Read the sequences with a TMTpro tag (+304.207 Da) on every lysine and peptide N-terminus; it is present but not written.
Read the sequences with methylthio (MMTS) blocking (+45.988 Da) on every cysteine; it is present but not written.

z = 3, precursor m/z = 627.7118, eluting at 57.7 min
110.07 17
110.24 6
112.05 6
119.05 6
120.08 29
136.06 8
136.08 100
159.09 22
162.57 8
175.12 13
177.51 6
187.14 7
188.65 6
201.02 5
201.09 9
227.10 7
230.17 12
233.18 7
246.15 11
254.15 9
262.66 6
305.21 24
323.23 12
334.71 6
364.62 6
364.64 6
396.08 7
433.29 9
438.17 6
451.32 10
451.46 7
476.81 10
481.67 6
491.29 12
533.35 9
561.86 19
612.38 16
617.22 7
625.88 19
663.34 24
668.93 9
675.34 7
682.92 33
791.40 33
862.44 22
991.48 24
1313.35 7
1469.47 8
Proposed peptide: KQSLGELIGTLN, probability 85% / other, probability 15%
Molecular formula: C71[13C]14H147N17[15N]4O25
Calculated monoisotopic mass: 1880.1228 Da
Explained intensity: 18%
Backbone bonds with an ion: 6 of 11
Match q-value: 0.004
From protein: Triosephosphate isomerase (TPI1, P60174)
Position in protein: 19-30
Species: Homo sapiens
Ion assignments: 246.15 (y2); 305.21 (intact tag); 433.29 (b2²⁺); 476.81 (b3²⁺); 533.35 (b4²⁺); 561.86 (b5²⁺); 682.92 (b7²⁺)

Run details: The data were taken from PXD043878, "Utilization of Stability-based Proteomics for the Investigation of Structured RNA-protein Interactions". Sample species: Homo sapiens. Conditions of this sample: strain: LNCaP; material: nuclear lysate. The peptides come from proteins digested with trypsin. Acquisition: HCD on Orbitrap Exploris 480.